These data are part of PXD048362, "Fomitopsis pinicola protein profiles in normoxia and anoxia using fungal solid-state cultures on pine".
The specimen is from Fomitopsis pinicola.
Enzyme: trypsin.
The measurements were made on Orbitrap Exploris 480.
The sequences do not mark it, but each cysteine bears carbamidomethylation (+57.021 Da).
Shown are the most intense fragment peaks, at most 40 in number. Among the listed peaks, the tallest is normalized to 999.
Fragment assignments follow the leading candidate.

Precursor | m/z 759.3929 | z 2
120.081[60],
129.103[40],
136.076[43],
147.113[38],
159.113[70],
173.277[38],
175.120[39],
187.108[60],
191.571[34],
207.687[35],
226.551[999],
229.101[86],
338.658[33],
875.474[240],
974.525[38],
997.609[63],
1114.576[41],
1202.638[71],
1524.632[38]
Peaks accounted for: y1 175.120; y7 875.474; y10 1202.638; b2 187.108; a2 159.113; immonium F 120.081
First choice: SVEPMVPFLTQNR
Probability correct: 0.90
Formula: C67H108N18O20S; Monoisotopic mass: 1516.7708 Da; Explained intensity: 26%; Bond coverage: 4 of 12; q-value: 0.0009; Protein: RNI-like protein (FOMPIDRAFT_1031938, S8E263); Location: 107-119; Precursor neutral mass: 1516.771 Da; Residues whose order the peaks leave open: S1-V2, P4-V6, P7-N12